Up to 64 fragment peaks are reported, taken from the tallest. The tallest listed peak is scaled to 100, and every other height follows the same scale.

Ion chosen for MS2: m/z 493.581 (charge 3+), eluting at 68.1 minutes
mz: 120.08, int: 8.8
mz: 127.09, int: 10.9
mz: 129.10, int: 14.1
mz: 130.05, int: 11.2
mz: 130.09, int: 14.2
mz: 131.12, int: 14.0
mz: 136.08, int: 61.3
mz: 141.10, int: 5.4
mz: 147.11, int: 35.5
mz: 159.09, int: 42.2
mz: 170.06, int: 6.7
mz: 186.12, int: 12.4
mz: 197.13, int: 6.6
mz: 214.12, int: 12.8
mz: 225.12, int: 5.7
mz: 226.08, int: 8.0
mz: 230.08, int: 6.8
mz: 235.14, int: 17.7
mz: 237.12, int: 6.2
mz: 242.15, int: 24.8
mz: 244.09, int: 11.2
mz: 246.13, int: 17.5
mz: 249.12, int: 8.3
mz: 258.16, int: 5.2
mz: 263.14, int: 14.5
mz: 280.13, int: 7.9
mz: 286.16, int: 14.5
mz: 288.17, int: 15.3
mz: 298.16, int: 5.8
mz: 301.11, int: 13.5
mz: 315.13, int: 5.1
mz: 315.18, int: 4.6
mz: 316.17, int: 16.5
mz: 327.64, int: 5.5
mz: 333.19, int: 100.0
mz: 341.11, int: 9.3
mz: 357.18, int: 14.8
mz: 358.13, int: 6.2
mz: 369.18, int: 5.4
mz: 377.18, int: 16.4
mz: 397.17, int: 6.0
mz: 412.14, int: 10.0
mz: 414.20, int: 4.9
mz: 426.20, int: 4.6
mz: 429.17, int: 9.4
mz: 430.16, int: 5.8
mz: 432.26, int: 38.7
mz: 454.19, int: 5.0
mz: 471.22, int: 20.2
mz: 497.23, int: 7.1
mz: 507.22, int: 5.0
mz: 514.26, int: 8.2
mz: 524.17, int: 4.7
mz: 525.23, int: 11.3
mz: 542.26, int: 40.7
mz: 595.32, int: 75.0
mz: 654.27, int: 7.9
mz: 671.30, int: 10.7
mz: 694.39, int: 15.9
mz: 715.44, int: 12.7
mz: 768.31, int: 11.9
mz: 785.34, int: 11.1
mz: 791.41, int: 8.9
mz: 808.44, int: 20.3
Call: LQDNAENVYVWK, probability 0.99
Mods: none | Elemental formula: C67H99N17O21 | Calculated monoisotopic mass: 1477.7201 Da | Bonds covered: 10 of 11 | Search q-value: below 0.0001 | Taxon: Homo sapiens | Residues the ladder does not order: L1-Q2
Annotation:
mz: 120.08, int: 8.8 "unknown"
mz: 127.09, int: 10.9 "unknown"
mz: 129.10, int: 14.1 "y1-H2O"
mz: 130.05, int: 11.2 "unknown"
mz: 130.09, int: 14.2 "y1-NH3"
mz: 131.12, int: 14.0 "unknown"
mz: 136.08, int: 61.3 "Imm-Y"
mz: 141.10, int: 5.4 "unknown"
mz: 147.11, int: 35.5 "y1"
mz: 159.09, int: 42.2 "Imm-W"
mz: 170.06, int: 6.7 "unknown"
mz: 186.12, int: 12.4 "NV-CO internal"
mz: 197.13, int: 6.6 "unknown"
mz: 214.12, int: 12.8 "NV internal"
mz: 225.12, int: 5.7 "b2-NH3"
mz: 226.08, int: 8.0 "unknown"
mz: 230.08, int: 6.8 "DN internal"
mz: 235.14, int: 17.7 "VY-CO internal"
mz: 237.12, int: 6.2 "unknown"
mz: 242.15, int: 24.8 "b2"
mz: 244.09, int: 11.2 "QD internal"
mz: 246.13, int: 17.5 "unknown"
mz: 249.12, int: 8.3 "unknown"
mz: 258.16, int: 5.2 "VW-CO internal"
mz: 263.14, int: 14.5 "VY internal"
mz: 280.13, int: 7.9 "unknown"
mz: 286.16, int: 14.5 "VW internal"
mz: 288.17, int: 15.3 "unknown"
mz: 298.16, int: 5.8 "unknown"
mz: 301.11, int: 13.5 "DNA internal"
mz: 315.13, int: 5.1 "NAE internal"
mz: 315.18, int: 4.6 "unknown"
mz: 316.17, int: 16.5 "y2-NH3"
mz: 327.64, int: 5.5 "unknown"
mz: 333.19, int: 100.0 "y2"
mz: 341.11, int: 9.3 "unknown"
mz: 357.18, int: 14.8 "b3"
mz: 358.13, int: 6.2 "QDN internal"
mz: 369.18, int: 5.4 "unknown"
mz: 377.18, int: 16.4 "NVY internal"
mz: 397.17, int: 6.0 "unknown"
mz: 412.14, int: 10.0 "unknown"
mz: 414.20, int: 4.9 "AENV internal"
mz: 426.20, int: 4.6 "unknown"
mz: 429.17, int: 9.4 "QDNA internal"
mz: 430.16, int: 5.8 "unknown"
mz: 432.26, int: 38.7 "y3"
mz: 454.19, int: 5.0 "b4-NH3"
mz: 471.22, int: 20.2 "b4"
mz: 497.23, int: 7.1 "unknown"
mz: 507.22, int: 5.0 "unknown"
mz: 514.26, int: 8.2 "a5"
mz: 524.17, int: 4.7 "unknown"
mz: 525.23, int: 11.3 "b5-NH3"
mz: 542.26, int: 40.7 "b5"
mz: 595.32, int: 75.0 "y4"
mz: 654.27, int: 7.9 "b6-NH3"
mz: 671.30, int: 10.7 "b6"
mz: 694.39, int: 15.9 "y5"
mz: 715.44, int: 12.7 "unknown"
mz: 768.31, int: 11.9 "b7-NH3"
mz: 785.34, int: 11.1 "b7"
mz: 791.41, int: 8.9 "y6-NH3"
mz: 808.44, int: 20.3 "y6"

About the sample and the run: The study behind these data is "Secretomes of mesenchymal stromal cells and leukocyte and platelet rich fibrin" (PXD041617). The sample was prepared from Homo sapiens. The sample: material: L-PRF conditioned medium; extract: conditioned medium, 3 kDa ultrafiltration. Cleaved with trypsin. The measurements used LTQ Orbitrap Elite as the mass spectrometer and HCD for fragmentation.